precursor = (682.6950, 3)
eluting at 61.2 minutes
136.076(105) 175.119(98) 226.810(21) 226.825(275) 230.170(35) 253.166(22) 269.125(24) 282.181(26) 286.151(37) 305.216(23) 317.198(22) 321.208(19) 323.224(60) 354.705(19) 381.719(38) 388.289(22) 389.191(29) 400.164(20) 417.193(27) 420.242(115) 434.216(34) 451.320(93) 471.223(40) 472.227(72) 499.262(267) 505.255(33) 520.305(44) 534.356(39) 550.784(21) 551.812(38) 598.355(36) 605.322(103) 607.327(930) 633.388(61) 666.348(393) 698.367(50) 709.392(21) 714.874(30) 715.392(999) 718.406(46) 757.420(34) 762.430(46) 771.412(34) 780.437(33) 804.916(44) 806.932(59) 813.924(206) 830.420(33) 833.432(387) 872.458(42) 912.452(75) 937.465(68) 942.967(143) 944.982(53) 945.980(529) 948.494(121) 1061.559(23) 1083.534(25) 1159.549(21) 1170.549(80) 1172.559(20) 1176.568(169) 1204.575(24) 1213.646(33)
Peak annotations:
ion	m/z
y1	175.12
internal-PLA	282.18
y2-NH3	286.15
whole tag	305.22
y3-NH3	417.19
b1	420.24
y3	434.22
internal-DLRN	499.26
y4	505.26
a2	520.31
y9^2	550.78
b7^2	551.81
b3	605.32
y10^2	607.33
b9^2	666.35
y6-NH3	698.37
b10^2	714.87
y6	715.39
b4	718.41
b11^2	771.41
y14-H2O^2	804.92
b12^2	806.93
y14^2	813.92
y7	830.42
b5	833.43
b13^2	872.46
y9-NH3	1083.53
y10	1213.65
Match: (+304.21)-DQGIDLRNDPLAMQR [0.99]
PTMs: a TMTpro tag on the N-terminus | Calculated mass: 2045.0649 Da | Mass error: -0.8 ppm | Share of listed intensity explained: 62% | Cleavages seen: 13 of 14 | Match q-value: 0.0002

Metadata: Enzymatic digestion was performed using trypsin. MS instrument: Orbitrap Fusion Lumos.